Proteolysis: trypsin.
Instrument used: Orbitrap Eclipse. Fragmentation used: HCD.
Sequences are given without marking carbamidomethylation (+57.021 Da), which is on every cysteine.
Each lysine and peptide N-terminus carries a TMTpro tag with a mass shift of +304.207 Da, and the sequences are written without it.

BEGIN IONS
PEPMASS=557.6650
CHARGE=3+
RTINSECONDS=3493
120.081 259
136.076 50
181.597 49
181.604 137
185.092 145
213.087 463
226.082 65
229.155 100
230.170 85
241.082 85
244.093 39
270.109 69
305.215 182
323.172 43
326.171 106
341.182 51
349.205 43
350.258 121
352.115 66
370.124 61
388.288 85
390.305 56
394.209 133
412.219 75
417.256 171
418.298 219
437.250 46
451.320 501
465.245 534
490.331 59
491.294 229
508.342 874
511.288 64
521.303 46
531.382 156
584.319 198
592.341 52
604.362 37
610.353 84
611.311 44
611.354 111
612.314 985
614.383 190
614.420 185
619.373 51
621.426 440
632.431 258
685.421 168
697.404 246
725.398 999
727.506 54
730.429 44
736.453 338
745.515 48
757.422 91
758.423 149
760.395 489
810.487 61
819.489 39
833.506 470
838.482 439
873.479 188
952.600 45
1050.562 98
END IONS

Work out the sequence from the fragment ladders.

The precursor m/z of 557.6650 at charge 3+ translates to a neutral mass of 1669.973 Da.

y series, reading in from the C-terminus, initial value water plus a proton (19.018):
y1 451.320: +432.302 = K(+304.21)
y2 508.342: +57.022 = G
y3 621.426: +113.084 = L/I
y4 736.453: +115.027 = D
y5 833.506: +97.053 = P
From the last y ion to the whole peptide (MH+): 837.47 = an unread stretch

The b ions, taken from the N-terminus, build up from a proton (1.007):
b1 465.245: +464.238 = C(+57.02) with the terminal +304.21
b2 612.314: +147.069 = F
b3 725.398: +113.084 = L/I
b4 838.482: +113.084 = L/I
b6 1050.562: +212.080 = a gap consistent with D + P
The whole peptide (MH+ - H2O) lies 602.41 above the last b ion, matching an unread stretch

The match is CFILPDLGK (calculated mass 1669.972 Da). The masses do not tell L from I, so that choice is not read from the ladders.

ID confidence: 99%
Annotated peaks: y1 (451.320), y2 (508.342), y3 (621.426), y4 (736.453), y5 (833.506), y5++ (417.256), b1 (465.245), b2 (612.314), b3 (725.398), b4 (838.482), b6 (1050.562), y2-H2O (490.331), a1 (437.250), a2 (584.319), a3 (697.404), a4 (810.487), int PD-CO (185.092), int PD (213.087), int LPD (326.171), imm. F (120.081), tag ion (305.215)